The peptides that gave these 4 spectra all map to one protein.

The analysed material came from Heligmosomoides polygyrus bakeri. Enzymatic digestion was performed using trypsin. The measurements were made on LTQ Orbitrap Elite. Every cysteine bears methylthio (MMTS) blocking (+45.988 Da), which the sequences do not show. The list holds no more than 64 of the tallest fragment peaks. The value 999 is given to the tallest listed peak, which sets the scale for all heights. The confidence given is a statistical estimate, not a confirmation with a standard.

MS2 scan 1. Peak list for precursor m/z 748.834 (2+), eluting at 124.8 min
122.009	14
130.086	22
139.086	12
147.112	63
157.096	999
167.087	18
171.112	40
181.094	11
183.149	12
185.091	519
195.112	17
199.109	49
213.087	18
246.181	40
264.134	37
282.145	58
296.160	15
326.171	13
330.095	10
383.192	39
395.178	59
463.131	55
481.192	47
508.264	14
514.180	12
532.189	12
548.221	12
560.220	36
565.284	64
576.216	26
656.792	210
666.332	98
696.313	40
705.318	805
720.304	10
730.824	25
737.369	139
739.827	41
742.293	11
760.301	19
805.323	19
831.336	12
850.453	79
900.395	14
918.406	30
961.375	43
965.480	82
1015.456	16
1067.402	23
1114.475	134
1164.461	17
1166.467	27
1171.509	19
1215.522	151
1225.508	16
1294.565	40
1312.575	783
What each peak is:
ion	m/z
y1 +K	147.11
y2 +V	246.18
y3 +C	395.18
y4 +L	508.26
y5 +G	565.28
y6 +T	666.33
y7 +A	737.37
y8 +I	850.45
y9 +D	965.48
y10 +C	1114.48
y11 +T	1215.52
y12 +P	1312.58
y12(2+)	656.79
y13(2+) +P	705.32
b2 +SP	185.09
b3 +P	282.15
b4 +T	383.19
b5 +C	532.19
b7 +DI	760.30
b8 +A	831.34
y1-NH3	130.09
y12-H2O	1294.57
y13-H2O(2+)	696.31
b3-H2O	264.13
b5-H2O	514.18
b7-H2O	742.29
a2	157.10
p-H2O(2+)	739.83
internal-GL	171.11
internal-PP	195.11
internal-PT	199.11
internal-PPT	296.16
internal-PTCD	463.13
internal-PTCDI	576.22
Candidates:
* SPPTCDIATGLCVK: confident

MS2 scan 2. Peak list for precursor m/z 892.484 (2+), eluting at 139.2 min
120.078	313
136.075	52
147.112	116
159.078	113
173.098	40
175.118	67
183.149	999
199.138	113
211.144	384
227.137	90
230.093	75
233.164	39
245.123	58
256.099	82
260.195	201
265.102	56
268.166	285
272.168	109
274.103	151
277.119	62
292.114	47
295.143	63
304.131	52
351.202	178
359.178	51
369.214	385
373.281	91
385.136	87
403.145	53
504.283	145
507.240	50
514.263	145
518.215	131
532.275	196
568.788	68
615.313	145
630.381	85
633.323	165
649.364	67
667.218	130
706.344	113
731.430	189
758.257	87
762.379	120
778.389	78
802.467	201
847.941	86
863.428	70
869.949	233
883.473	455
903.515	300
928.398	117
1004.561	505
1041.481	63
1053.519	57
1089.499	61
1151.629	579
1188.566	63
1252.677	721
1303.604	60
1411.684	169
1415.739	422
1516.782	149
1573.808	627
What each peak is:
ion	m/z
y1 +K	147.11
y2 +I	260.20
y3 +I	373.28
y5 +QE	630.38
y6 +T	731.43
y7 +A	802.47
y8 +T	903.52
y9 +T	1004.56
y10 +F	1151.63
y11 +T	1252.68
y12 +Y	1415.74
y13 +T	1516.78
y14 +G	1573.81
b2 +PI	211.14
b3 +G	268.17
b4 +T	369.21
b5 +Y	532.28
b6 +T	633.32
b10	1053.52
b13 +TQE	1411.68
b4-H2O	351.20
b5-H2O	514.26
b6-H2O	615.31
b7-H2O	762.38
b8-H2O	863.43
a2	183.15
a5	504.28
p-H2O(2+)	883.47
internal-GT	159.08
Imm-Y	136.08
Candidates:
* PIGTYTFTTATQEIIK: probable

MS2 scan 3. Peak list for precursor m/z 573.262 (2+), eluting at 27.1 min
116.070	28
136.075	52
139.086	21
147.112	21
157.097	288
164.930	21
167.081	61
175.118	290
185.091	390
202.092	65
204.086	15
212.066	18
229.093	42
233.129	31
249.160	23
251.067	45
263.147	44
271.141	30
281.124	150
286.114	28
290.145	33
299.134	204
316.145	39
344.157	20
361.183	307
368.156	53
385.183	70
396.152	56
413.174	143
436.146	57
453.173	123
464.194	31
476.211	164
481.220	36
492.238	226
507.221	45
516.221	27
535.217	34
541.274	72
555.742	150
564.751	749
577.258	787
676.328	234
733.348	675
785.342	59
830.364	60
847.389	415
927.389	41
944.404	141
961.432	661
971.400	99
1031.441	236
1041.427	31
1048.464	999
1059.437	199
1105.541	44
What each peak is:
ion	m/z
y1 +R	175.12
y2 +D	290.15
y3 +A	361.18
y4 +D	476.21
y5 +T	577.26
y6 +V	676.33
y7 +G	733.35
y8 +N	847.39
y9 +N	961.43
y9(2+)	481.22
y10 +S	1048.46
b2 +PS	185.09
b3 +N	299.13
b4 +N	413.17
b8	785.34
b10 +AD	971.40
y3-NH3	344.16
y8-NH3	830.36
y9-NH3	944.40
y10-NH3	1031.44
y10-NH3(2+)	516.22
b2-H2O	167.08
b3-H2O	281.12
b4-NH3	396.15
b5-NH3	453.17
a2	157.10
a3	271.14
a4	385.18
p-NH3(2+)	564.75
internal-NN	229.09
internal-NNG	286.11
Candidates:
* PSNNGVTDADR: confident

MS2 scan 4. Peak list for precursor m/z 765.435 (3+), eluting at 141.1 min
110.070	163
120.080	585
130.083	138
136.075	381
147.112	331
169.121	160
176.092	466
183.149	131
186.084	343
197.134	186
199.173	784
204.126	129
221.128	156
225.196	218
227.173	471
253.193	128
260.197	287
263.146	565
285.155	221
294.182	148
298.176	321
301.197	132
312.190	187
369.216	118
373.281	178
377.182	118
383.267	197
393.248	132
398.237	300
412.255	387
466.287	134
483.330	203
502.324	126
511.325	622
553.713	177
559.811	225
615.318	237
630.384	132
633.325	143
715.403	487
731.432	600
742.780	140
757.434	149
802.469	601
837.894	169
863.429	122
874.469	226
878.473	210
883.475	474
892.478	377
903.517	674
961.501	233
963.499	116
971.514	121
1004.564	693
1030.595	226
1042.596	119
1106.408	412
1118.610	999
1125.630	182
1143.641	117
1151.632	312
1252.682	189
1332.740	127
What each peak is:
ion	m/z
y1 +K	147.11
y2 +I	260.20
y3 +I	373.28
y4 +E	502.32
y5 +Q	630.38
y6 +T	731.43
y7 +A	802.47
y8 +T	903.52
y9 +T	1004.56
y10 +F	1151.63
y11 +T	1252.68
y16(2+)	892.48
b2 +LI	227.17
b4 +GQ	412.26
b5 +V	511.33
b10	1042.60
b11 +T	1143.64
y16-H2O(2+)	883.48
b11-H2O	1125.63
a5	483.33
internal-GQV	285.16
internal-PIGT	369.22
internal-PIGTYT	633.33
Imm-F	120.08
Imm-Y	136.08
Candidates:
* LIGQVPIGTYTFTTATQEIIK: probable

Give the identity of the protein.
Venom allergen/ancylostoma secreted protein-like 1 isoform 3 (G4XWW5).

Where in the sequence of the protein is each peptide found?
PSNNGVTDADR (22-32), SPPTCDIATGLCVK (220-233), LIGQVPIGTYTFTTATQEIIK (344-364), PIGTYTFTTATQEIIK (349-364).

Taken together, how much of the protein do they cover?
They account for 46 of the protein's 459 residues (10%).